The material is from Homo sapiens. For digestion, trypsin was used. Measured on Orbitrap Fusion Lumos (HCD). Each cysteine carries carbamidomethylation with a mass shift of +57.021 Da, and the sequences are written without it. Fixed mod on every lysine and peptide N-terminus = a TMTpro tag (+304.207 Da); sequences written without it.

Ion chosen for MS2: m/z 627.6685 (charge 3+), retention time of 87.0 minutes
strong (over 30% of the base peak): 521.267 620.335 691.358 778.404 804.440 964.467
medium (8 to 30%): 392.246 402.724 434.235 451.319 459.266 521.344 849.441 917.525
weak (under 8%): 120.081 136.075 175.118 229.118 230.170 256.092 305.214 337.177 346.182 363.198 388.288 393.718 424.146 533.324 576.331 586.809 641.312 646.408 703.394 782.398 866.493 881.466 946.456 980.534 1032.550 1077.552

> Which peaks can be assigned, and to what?
175.118  y1
229.118  int DL
305.214  intact tag
363.198  y3
392.246  b1
434.235  y4
521.267  y5
576.331  b3
620.335  y6
641.312  int PSDLLD
691.358  b4
778.404  y8
804.440  b5
849.441  y9
917.525  b6
946.456  y10-H2O
964.467  y10
1032.550  b7
1077.552  y11

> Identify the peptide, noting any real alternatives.
SPSDLLDASAVSATSR, firm

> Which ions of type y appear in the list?
y1, y3, y4, y5, y6, y8, y9, y10 and y11.

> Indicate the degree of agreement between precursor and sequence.
Error +1.3 ppm vs. calculated m/z 627.6677.

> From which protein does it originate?
Syntaxin-10 (STX10, O60499), residues 132 to 147.